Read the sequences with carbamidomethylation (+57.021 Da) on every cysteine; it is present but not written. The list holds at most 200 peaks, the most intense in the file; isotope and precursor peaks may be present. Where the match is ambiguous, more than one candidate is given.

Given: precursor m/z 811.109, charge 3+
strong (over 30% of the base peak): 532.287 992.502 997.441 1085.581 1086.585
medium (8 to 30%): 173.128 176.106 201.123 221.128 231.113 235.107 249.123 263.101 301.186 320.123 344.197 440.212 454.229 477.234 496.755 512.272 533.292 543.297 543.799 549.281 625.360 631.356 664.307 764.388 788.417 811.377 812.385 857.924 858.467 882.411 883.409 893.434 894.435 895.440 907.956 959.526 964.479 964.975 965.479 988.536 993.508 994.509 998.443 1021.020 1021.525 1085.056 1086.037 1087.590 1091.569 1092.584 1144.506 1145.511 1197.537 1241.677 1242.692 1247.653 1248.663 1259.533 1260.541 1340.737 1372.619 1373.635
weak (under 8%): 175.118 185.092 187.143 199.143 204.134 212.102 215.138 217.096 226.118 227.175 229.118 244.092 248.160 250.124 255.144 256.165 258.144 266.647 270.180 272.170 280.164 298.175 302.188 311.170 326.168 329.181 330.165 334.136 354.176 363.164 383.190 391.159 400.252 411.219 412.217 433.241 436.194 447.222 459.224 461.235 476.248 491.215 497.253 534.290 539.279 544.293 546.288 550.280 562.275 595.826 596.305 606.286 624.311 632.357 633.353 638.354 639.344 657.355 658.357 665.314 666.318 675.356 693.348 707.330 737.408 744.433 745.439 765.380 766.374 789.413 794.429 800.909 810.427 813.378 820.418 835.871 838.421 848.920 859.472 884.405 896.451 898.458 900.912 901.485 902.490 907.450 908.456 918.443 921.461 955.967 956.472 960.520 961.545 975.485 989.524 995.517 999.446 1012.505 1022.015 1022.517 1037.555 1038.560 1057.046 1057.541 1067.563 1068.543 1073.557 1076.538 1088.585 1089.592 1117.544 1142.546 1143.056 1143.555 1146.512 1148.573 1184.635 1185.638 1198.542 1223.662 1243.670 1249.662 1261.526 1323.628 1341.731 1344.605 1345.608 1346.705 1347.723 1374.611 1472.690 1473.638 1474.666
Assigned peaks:
248.160	y2+ +TK
411.219	y3+ +Y
512.272	y4+ +T
625.360	y5+ +L
788.417	y6+ +Y
901.485	y7+ +I
988.536	y8+ +S
1085.581	y9+ +P
543.297	y9++
1184.635	y10+ +V
1241.677	y11+ +G
1340.737	y12+ +V
226.118	b3+ +AGP
454.229	b5+ +LD
764.388	b8+ +PNV
893.434	b9+ +E
992.502	b10+ +V
1091.569	b11+ +V
1247.653	b13+ +VG
1346.705	b14+ +V
1067.563	y9-H2O+
1068.543	y9-NH3+
1223.662	y11-H2O+
975.485	b10-NH3+
1073.557	b11-H2O+
256.165	internal-VVG
280.164	internal-PSI-H2O
298.175	internal-PSI
311.170	internal-PNV
326.168	internal-PLD
383.190	internal-GPLD
440.212	internal-LDPN
461.235	internal-PSIY
539.279	internal-PNVEV
543.799	y9++ 13C
894.435	b9+ 13C
902.490	y7+ 13C
993.508	b10+ 13C
994.509	b10+ 13C2
995.517	b10+ 13C3
1086.585	y9+ 13C
1087.590	y9+ 13C2
1088.585	y9+ 13C3
1185.638	y10+ 13C
1242.692	y11+ 13C
1248.663	b13+ 13C
1249.662	b13+ 13C2
1341.731	y12+ 13C
Rank 1: AGPLDPNVEVVVGVPSIYLTYTK
P(correct): 0.99
Mods: none
Elemental formula: C113H179N25O34
Matched intensity: 34%
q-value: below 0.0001
Protein: Triosephosphate isomerase (100114064, A0A7M7IUE0)
Residues: 29-51
Species: Nasonia vitripennis
Observed mass: 2430.305 Da
Order taken from the database: A1-P3, L4-D5, P6-V8, T22-K23
Probably co-isolated: FTLDFDAFDLCTR, charge 2, m/z 810.87; its peaks: y1+ 175.118, b2+ 249.123, y3+ 436.194, b4+ 477.234, y4+ 549.281, y5+ 664.307, y6+ 811.377, y7+ 882.411, y8+ 997.441, y9+ 1144.506, y10+ 1259.533, y11+ 1372.619

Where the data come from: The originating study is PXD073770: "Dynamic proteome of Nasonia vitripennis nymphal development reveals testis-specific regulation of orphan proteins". In terms of species, the sample is from Nasonia vitripennis. Proteolysis: trypsin. For these measurements the instrument was Q Exactive HF.